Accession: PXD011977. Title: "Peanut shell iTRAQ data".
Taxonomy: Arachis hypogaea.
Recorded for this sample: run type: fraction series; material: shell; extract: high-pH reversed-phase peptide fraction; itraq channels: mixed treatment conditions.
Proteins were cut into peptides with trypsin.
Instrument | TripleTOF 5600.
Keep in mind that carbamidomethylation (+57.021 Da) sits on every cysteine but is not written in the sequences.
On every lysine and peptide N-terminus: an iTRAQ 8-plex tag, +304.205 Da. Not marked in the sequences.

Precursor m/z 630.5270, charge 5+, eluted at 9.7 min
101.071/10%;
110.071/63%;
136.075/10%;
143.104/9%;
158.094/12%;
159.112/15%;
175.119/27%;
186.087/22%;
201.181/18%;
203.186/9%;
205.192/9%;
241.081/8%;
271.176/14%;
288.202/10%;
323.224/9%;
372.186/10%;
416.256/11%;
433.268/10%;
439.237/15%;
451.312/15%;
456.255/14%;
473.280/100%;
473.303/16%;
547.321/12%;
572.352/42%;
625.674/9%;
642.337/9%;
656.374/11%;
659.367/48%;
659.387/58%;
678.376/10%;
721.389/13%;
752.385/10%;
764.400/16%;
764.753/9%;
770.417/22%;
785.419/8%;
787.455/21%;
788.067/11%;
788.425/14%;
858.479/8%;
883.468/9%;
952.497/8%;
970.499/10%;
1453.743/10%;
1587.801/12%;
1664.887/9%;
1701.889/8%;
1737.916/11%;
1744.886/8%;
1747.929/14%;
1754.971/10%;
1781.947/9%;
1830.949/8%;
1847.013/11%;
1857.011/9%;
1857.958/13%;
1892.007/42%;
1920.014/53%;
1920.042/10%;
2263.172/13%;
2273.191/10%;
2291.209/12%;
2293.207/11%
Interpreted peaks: 175.119 = y1 +R, 288.202 = y2 +L, 416.256 = y3 +Q, 473.280 = y4 +G, 572.352 = y5 +V, 659.387 = y6 +S, 787.455 = y7 +Q, 858.479 = y8 +A, 433.268 = b1 +Q, 547.321 = b2 +N, 785.419 = b4 +HT, 439.237 = b8^3, 1920.014 = b13, 678.376 = b14^3 +I, 721.389 = b15^3 +E, 2291.209 = b16 +E, 764.400 = b16^3, 788.067 = b17^3 +A, 158.094 = y1-17, 271.176 = y2-17, 456.255 = y4-17, 770.417 = y7-17, 970.499 = y9-17, 1453.743 = b9-18, 1664.887 = b11-17, 883.468 = b12-17^2, 2273.191 = b16-18, 656.374 = a3, 186.087 = internal GQ, 372.186 = internal QSVG, 101.071 = imm. Q, 110.071 = imm. H, 136.075 = imm. Y
Interpretation: QNHTYRPNRPLTHIEEAQSVGQLR
Posterior probability: 99%
Modified residues: only the fixed ones
Formula: C128[13C]7H218N45[15N]O41
Monoisotopic mass: 3147.6593 Da
Matched intensity: 62%
Bonds covered: 15 of 23
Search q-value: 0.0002
Residues the ladder does not order: H3-T4, Y5-N8, R9-H13